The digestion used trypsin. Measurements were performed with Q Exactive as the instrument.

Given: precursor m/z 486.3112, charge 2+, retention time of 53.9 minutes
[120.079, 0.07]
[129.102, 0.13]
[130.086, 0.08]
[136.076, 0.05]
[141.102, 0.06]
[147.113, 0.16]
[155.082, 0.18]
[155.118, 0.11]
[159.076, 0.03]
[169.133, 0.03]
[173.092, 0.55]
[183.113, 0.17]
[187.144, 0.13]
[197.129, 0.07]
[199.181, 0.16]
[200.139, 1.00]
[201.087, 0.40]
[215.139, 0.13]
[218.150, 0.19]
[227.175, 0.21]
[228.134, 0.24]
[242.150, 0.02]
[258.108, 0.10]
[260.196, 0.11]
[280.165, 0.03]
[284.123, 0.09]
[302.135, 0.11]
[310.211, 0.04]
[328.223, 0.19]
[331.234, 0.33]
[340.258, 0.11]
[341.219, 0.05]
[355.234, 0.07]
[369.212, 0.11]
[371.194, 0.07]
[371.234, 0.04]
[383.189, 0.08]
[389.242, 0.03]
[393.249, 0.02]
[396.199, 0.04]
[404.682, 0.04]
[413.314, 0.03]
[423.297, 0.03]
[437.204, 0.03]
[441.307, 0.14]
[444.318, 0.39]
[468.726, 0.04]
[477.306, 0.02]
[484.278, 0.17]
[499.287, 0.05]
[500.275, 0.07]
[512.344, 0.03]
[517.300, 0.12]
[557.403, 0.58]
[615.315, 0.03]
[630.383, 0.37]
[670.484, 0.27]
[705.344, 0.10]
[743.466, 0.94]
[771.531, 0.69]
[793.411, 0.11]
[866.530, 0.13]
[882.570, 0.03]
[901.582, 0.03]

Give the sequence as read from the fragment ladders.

The 2+ precursor at m/z 486.3112 corresponds to a neutral mass of 970.608 Da.

y series from the C-terminal end, starting value H2O + H+ (19.018):
y1 147.113: +128.095 = K
y2 218.150: +71.037 = A
y3 331.234: +113.084 = L/I
y4 444.318: +113.084 = L/I
y5 557.403: +113.085 = L/I
y6 670.484: +113.081 = L/I
y7 771.531: +101.047 = T
Step from the final y ion to the whole peptide (MH+): 200.08 = a gap that may be A + E (this step gives no order)

Take a proton (1.007) as the start and read the b series from the N-terminus:
b2 201.087: +200.080 = a gap that may be A + E (this step gives no order)
b3 302.135: +101.048 = T

Putting the steps together: [200.080 Da]TLLLLAK. This is not a full sequence. Leu and Ile weigh the same, so both are written L.

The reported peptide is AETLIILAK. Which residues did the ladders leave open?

200.080 = AE (calculated 200.080)
Calculated mass 970.606 Da; observed 970.608 Da.

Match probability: 0.99
Matched peaks: 147.113 = y1; 218.150 = y2; 331.234 = y3; 444.318 = y4; 557.403 = y5; 670.484 = y6; 771.531 = y7; 201.087 = b2; 302.135 = b3; 129.102 = y1-H2O; 130.086 = y1-NH3; 200.139 = y2-H2O; 882.570 = y8-H2O; 284.123 = b3-H2O; 173.092 = a2; 477.306 = precursor-H2O++; 310.211 = TLI-H2O internal; 328.223 = TLI internal; 340.258 = LII internal; 441.307 = TLII internal